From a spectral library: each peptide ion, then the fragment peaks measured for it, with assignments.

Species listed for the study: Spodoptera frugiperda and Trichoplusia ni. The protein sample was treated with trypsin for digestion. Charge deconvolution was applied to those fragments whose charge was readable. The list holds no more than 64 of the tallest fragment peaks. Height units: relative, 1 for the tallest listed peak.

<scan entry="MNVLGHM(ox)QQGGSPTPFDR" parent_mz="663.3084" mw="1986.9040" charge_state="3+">
<mzs>171.113 175.119 186.124 195.088 199.108 201.070 214.119 218.095 229.065 246.091 257.197 267.636 300.137 308.171 345.160 384.261 413.223 487.212 517.244 534.267 598.242 624.329 635.310 645.295 704.394 714.362 732.369 733.847 734.356 737.326 737.834 738.345 739.341 799.345 819.399 822.385 839.925 876.421 884.486 920.443 927.422 933.443 948.482 971.523 1013.541 1035.518 1044.461 1045.490 1061.512 1172.541 1189.553 1255.571 1272.612 1273.593 1336.595 1513.685 1530.682 1579.765 1626.752 1644.779 1679.825 1742.831 1856.879 1990.131</mzs>
<intensities>0.05 0.27 0.06 0.11 0.08 0.14 0.03 0.05 0.09 0.76 0.05 0.07 0.05 0.08 0.21 0.06 0.06 0.03 0.07 0.69 0.05 0.04 0.18 0.03 0.06 0.03 1.00 0.11 0.11 0.05 0.05 0.06 0.07 0.03 0.17 0.13 0.05 0.25 0.13 0.03 0.07 0.77 0.19 0.18 0.05 0.15 0.06 0.03 0.15 0.11 0.23 0.07 0.09 0.06 0.07 0.09 0.24 0.23 0.13 0.19 0.11 0.15 0.09 0.03</intensities>
<ann>"internal LG" "y1" "internal NV-CO" "internal GH" "internal PT" "" "internal NV" "a2" "b2-NH3" "b2" "" "y4^2" "" "internal LGH" "b3" "" "" "" "y4-NH3" "y4" "" "" "y5" "" "" "y6-H2O" "y6" "" "" "y13^2" "y13^2 13C" "" "" "" "y7" "y15^2" "" "y8" "" "" "b8" "y9" "" "" "" "" "" "" "y10" "y11-NH3" "y11" "" "" "" "y12" "" "y14" "y15-CH4SO" "" "" "" "y16" "y17" ""</ann>
</scan>
Match probability: 99%

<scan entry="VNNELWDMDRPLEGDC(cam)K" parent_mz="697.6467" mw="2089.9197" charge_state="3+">
<mzs>129.103 147.113 159.093 169.097 173.129 178.212 197.094 214.119 216.099 229.094 244.093 289.132 307.143 311.138 328.164 357.179 358.137 368.706 395.158 457.210 479.192 508.246 560.784 607.323 639.352 701.381 736.401 738.393 815.436 821.020 882.892 914.410 952.490 974.459 975.486 1002.419 1023.527 1029.441 1060.638 1071.581 1120.578 1215.516 1220.536 1220.548 1241.548 1270.779 1328.596 1335.565 1339.801 1357.810 1377.677 1428.879 1456.875 1504.625 1521.645 1527.952 1555.945 1571.667 1634.726 1669.035 1860.822 1877.818 1974.848 1991.871</mzs>
<intensities>0.07 0.09 0.07 0.11 0.03 0.08 0.08 0.18 0.04 0.06 0.15 0.03 0.52 0.07 0.06 0.08 0.10 0.06 0.06 0.04 0.10 0.03 0.13 0.05 0.07 0.03 0.45 0.07 0.08 0.11 0.08 0.07 0.19 0.11 0.06 0.03 0.03 0.09 0.17 0.08 0.70 0.22 0.08 0.17 0.05 0.11 0.13 0.58 0.39 0.52 0.12 0.35 0.87 0.06 1.00 0.37 0.91 0.06 0.71 0.34 0.06 0.31 0.18 0.21</intensities>
<ann>"y1-H2O" "y1" "imm W" "" "" "" "b2-NH3" "b2" "" "" "" "y2-H2O" "y2" "b3-NH3" "b3" "internal NEL" "internal NNE" "" "" "b4" "y4" "" "" "" "" "" "" "" "" "" "" "" "" "y8" "" "b8" "" "" "" "" "" "" "y10" "" "" "" "" "y11" "" "" "" "" "" "y12-NH3" "y12" "" "" "" "y13" "" "" "y15" "y16-NH3" "y16"</ann>
</scan>
Match probability: 99%